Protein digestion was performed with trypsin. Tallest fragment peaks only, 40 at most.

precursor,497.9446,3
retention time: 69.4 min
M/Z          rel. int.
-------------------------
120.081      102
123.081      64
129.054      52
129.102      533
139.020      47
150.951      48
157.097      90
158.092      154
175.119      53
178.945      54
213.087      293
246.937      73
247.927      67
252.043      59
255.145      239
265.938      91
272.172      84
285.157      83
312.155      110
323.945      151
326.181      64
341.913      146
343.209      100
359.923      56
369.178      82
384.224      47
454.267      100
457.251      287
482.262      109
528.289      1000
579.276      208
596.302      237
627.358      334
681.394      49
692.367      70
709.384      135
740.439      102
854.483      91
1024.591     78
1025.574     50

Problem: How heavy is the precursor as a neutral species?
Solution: From (m/z − 1.00728) × 3 we get 1490.812 Da.

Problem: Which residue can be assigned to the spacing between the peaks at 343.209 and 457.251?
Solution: Gap of 114.042 observed, consistent with residue mass 114.043 for asparagine (N).

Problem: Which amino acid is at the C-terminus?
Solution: R = arginine.

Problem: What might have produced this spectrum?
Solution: GVPDVGLNLVANAPR
Probability: 90%

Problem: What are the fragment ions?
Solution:
528.289 y5
129.102 a2
627.358 y6
213.087 int. PD
457.251 y4
255.145 y2-NH3
596.302 int. PDVGLN
158.092 y1-NH3
312.155 int. VPD
482.262 int. PDVGL
740.439 y7
343.209 y3
854.483 y8
157.097 b2
272.172 y2
285.157 int. GLN
369.178 b4
1024.591 y10
326.181 y3-NH3
175.119 y1
384.224 int. VGLN

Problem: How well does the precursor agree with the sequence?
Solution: Using the theoretical m/z of 497.9475, one obtains an error of -5.7 ppm.

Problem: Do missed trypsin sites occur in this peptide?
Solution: None were missed.

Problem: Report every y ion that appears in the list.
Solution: y1, y2, y3, y4, y5, y6, y7, y8 and y10.

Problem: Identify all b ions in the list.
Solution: b2 and b4.